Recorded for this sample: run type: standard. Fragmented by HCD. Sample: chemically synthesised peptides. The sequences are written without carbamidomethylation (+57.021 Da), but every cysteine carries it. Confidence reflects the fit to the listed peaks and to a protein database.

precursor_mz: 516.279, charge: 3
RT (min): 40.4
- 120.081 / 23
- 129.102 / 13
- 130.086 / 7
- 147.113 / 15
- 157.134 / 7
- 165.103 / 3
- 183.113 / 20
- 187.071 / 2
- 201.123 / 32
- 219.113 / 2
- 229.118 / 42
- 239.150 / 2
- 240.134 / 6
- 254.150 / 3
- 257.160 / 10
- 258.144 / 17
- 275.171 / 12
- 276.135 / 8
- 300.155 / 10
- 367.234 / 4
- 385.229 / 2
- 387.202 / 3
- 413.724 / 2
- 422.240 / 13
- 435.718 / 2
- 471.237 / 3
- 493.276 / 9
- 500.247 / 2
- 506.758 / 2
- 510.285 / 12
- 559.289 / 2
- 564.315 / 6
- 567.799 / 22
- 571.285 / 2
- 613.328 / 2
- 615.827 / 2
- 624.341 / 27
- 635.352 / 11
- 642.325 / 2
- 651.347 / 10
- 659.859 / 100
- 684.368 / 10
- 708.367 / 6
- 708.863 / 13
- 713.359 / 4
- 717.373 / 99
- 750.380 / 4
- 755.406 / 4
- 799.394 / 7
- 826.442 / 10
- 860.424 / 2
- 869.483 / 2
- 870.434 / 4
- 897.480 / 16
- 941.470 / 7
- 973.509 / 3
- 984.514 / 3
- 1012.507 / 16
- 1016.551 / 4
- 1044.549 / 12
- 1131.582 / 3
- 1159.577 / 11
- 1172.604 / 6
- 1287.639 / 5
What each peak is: 147.113 is y1 +K, 275.171 is y2 +Q, 422.240 is y3 +F, 493.276 is y4 +A, 564.315 is y5 +A, 635.352 is y6 +A, 750.380 is y7 +D, 510.285 is y9++ +RL, 567.799 is y10++ +D, 624.341 is y11++ +L, 659.859 is y12++ +A, 717.373 is y13++ +D, 229.118 is b2 +LD, 300.155 is b3 +A, 684.368 is b6 +LDR, 129.102 is y1-H2O, 130.086 is y1-NH3, 257.160 is y2-H2O, 258.144 is y2-NH3, 559.289 is y10-NH3++, 615.827 is y11-NH3++, 651.347 is y12-NH3++, 708.367 is y13-H2O++, 708.863 is y13-NH3++, 201.123 is a2, 187.071 is int DA, 219.113 is int AF, 276.135 is int FQ, 500.247 is int DRLD, 120.081 is imm. F
What it could be: {"LDALDRLDAAAFQK": "99%"}
Theoretical neutral mass: 1545.8151 Da | Intensity explained: 75% | Cleavages seen: 13 of 13 | Observed mass: 1545.815 Da